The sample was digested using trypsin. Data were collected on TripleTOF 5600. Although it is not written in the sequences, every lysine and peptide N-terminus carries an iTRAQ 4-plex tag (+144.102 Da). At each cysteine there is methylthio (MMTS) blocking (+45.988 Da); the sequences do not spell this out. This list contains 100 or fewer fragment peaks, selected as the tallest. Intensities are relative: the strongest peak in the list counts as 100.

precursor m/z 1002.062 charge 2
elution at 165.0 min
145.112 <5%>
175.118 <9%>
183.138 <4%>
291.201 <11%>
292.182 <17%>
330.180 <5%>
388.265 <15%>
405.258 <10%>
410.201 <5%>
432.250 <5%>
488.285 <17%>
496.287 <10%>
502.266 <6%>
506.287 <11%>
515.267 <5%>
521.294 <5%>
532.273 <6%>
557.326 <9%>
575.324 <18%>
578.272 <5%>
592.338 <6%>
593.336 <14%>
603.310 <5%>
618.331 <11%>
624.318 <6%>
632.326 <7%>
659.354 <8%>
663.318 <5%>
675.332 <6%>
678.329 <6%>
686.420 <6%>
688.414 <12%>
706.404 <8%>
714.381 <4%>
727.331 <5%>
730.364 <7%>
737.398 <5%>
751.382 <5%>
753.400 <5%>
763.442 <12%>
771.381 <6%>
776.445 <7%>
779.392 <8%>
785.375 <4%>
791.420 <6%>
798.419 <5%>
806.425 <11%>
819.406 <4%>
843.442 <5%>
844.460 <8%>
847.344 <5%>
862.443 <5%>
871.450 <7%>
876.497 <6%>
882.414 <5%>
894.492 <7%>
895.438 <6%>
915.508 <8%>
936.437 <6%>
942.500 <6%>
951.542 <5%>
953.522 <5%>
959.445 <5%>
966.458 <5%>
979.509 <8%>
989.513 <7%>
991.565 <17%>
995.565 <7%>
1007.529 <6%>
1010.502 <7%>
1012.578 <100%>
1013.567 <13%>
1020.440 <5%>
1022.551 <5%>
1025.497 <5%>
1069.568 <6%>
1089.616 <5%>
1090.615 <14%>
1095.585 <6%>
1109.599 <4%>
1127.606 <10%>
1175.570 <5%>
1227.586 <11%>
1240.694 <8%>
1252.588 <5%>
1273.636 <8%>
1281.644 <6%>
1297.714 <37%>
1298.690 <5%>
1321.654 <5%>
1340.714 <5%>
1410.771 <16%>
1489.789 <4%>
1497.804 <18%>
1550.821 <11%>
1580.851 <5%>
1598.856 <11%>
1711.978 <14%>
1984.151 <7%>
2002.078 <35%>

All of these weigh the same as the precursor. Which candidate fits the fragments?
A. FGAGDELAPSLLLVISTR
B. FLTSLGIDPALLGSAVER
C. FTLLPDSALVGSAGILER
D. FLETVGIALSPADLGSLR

B, FLTSLGIDPALLGSAVER. Per candidate, the matched b and y ions number 3 for A, 16 for B, 4 for C and 6 for D.

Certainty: very strong, 99%
Annotated peaks:
mz,ion
175.12,y1
292.18,b1
405.26,b2
575.32,b4-H2O
593.34,b4
618.33,y6
688.41,b5-H2O
714.38,y7-NH3
763.44,b6
791.42,y16-NH3²⁺
915.51,y9
991.57,b8
995.57,y10-NH3
1012.58,y10
1109.60,y11-H2O
1127.61,y11
1240.69,y12
1297.71,y13
1410.77,y14
1497.80,y15
1580.85,y16-H2O
1598.86,y16
1711.98,y17